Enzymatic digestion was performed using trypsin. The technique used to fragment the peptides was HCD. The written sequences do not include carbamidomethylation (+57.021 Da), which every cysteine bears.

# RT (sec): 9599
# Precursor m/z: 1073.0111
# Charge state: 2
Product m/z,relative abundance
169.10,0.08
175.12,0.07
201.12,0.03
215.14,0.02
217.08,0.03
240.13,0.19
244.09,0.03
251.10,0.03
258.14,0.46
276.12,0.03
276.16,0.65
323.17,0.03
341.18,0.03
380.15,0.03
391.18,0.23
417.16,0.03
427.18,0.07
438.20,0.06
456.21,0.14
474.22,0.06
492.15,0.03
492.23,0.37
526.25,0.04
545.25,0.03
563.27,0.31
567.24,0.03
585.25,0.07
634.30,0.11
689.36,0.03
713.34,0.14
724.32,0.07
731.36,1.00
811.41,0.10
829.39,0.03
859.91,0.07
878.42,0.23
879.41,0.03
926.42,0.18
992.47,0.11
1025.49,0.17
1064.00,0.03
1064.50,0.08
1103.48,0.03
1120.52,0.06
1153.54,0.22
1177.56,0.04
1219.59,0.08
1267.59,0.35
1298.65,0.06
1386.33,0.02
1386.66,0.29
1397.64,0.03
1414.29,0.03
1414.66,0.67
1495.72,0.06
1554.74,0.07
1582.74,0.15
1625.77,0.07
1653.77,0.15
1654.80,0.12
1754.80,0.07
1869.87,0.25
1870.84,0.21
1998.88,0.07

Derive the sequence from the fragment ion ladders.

The neutral mass of the precursor (m/z 1073.0111, 2+) is 2144.008 Da.

In the y series, reading runs from the C-terminus and begins at water plus a proton (19.018):
y2 276.16: +257.14 = perhaps E + K, or R + T (order unknown)
y3 391.18: +115.02 = D
y4 492.23: +101.05 = T
y5 563.27: +71.04 = A
y6 634.30: +71.03 = A
y7 731.36: +97.06 = P
y8 878.42: +147.06 = F
y9 992.47: +114.05 = N
y10 1120.52: +128.05 = Q
y11 1219.59: +99.07 = V
Gap between the last y ion and the whole peptide (MH+): 925.42 = a gap that this step does not resolve

b series (read from the N-terminus; start 1.007, a proton):
b? 427.18: +426.17 = a gap that this step does not resolve
b? 526.25: +99.07 = V
b? 811.41: +285.16 = perhaps E + R, or V + W (order unknown)
b? 926.42: +115.01 = D
b? 1025.49: +99.07 = V
b? 1153.54: +128.05 = Q
b? 1267.59: +114.05 = N
b? 1414.66: +147.07 = F
b? 1582.74: +168.08 = perhaps A + P (order unknown)
b? 1653.77: +71.03 = A
b? 1754.80: +101.03 = T
b? 1998.88: +244.08 = perhaps D + E, or M(+15.99) + P (order unknown)
From: last b ion; to: whole peptide (MH+ - H2O); difference: 128.12 = K

Across the two ladders, b 1998.88 to the complement of y 276.16: 129.02 = E

The steps fix <426.17>V<285.16>DVQNFPAATDEK, where a mass stands for residues that they leave open.

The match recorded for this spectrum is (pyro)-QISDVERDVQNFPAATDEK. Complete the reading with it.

The gap of 426.17 is (pyro)-QISD, calculated 426.175.
The gap of 285.16 is ER, calculated 285.144.
The peptide's calculated mass is 2144.002 Da.

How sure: near certain
Ion assignments: 169.10: PA internal, 201.12: IS internal, 217.08: TD internal, 240.13: PAA internal, 258.14: y2-H2O, 276.16: y2, 341.18: PAAT internal, 391.18: y3, 417.16: ATDE internal, 427.18: b4, 474.22: y4-H2O, 492.23: y4, 526.25: b5, 545.25: y5-H2O, 563.27: y5, 585.25: PAATDE internal, 634.30: y6, 713.34: y7-H2O, 731.36: y7, 811.41: b7, 859.91: y15++, 878.42: y8, 926.42: b8, 992.47: y9, 1025.49: b9, 1064.00: prec-H2O++, 1064.50: prec-NH3++, 1103.48: y10-NH3, 1120.52: y10, 1153.54: b10, 1219.59: y11, 1267.59: b11, 1386.66: a12, 1397.64: b12-NH3, 1414.66: b12, 1582.74: b14, 1653.77: b15, 1754.80: b16, 1869.87: b17, 1998.88: b18